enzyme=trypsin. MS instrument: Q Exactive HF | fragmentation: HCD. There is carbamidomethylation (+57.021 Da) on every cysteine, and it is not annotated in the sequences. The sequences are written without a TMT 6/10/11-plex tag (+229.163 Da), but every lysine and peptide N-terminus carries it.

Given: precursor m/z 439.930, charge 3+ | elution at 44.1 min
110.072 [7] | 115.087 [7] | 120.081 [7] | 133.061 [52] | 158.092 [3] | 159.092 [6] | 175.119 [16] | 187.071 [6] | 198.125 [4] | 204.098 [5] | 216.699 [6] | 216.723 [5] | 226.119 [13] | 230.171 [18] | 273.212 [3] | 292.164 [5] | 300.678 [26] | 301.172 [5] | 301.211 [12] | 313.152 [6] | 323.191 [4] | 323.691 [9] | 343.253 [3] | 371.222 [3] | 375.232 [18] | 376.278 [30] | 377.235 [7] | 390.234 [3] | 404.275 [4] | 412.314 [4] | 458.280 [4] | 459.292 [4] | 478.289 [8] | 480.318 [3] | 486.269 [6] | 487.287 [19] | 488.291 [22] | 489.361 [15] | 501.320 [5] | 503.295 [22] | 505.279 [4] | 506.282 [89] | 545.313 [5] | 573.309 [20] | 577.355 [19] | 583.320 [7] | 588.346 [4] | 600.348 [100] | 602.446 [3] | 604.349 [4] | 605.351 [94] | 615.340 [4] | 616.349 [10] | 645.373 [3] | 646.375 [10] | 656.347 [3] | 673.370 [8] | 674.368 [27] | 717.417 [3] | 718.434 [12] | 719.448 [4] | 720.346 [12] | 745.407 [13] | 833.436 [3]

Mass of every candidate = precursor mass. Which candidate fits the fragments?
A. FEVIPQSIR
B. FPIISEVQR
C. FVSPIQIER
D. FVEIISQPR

Option A. Matched ions (b and y): 9 for A, 2 for B, 3 for C and 6 for D.

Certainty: 99%
Annotation:
175.119 → y1 +R
375.232 → y3 +SI
503.295 → y4 +Q
600.348 → y5 +P
300.678 → y5^2+
377.235 → b1 +F
506.282 → b2 +E
605.351 → b3 +V
718.434 → b4 +I
158.092 → y1-NH3
486.269 → y4-NH3
583.320 → y5-NH3
292.164 → y5-NH3^2+
478.289 → a2
577.355 → a3
198.125 → internal PQ-CO
226.119 → internal PQ
313.152 → internal PQS
120.081 → immonium F
230.171 → whole tag